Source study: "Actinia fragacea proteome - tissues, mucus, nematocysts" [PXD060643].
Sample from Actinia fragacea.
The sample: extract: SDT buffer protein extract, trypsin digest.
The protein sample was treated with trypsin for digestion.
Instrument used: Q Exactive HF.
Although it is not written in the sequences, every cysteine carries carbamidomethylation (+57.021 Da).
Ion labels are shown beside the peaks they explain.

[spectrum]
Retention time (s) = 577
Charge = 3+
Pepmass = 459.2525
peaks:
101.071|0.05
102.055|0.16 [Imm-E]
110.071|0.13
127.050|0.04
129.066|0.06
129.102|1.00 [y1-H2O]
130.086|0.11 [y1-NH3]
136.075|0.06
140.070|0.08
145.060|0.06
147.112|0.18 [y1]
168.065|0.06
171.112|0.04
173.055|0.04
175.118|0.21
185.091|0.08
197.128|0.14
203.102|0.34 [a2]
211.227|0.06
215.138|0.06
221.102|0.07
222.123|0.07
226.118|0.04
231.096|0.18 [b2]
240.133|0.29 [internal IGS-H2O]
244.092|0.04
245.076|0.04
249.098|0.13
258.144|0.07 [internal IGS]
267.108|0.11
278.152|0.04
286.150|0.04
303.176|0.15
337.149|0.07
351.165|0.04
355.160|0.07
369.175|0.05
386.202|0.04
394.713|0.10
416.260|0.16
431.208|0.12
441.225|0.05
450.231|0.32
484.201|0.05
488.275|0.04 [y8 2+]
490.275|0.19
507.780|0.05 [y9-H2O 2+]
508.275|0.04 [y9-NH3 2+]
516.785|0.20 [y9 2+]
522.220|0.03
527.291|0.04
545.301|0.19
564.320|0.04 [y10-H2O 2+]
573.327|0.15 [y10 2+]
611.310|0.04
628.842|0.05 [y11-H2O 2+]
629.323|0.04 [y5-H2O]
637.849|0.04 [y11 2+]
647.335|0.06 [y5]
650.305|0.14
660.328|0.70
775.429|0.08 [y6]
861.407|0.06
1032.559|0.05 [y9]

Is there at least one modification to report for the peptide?
None to report.

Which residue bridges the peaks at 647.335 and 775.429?
The match is lysine (K): gap 128.094, residue mass 128.095.

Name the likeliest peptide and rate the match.
1. TEIGSLKEENKK | 0.99

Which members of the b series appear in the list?
b2.

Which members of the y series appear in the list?
y1, y5, y6, y8, y9, y10 and y11.

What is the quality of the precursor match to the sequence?
From the calculated m/z, 459.2524, an error of +0.2 ppm follows.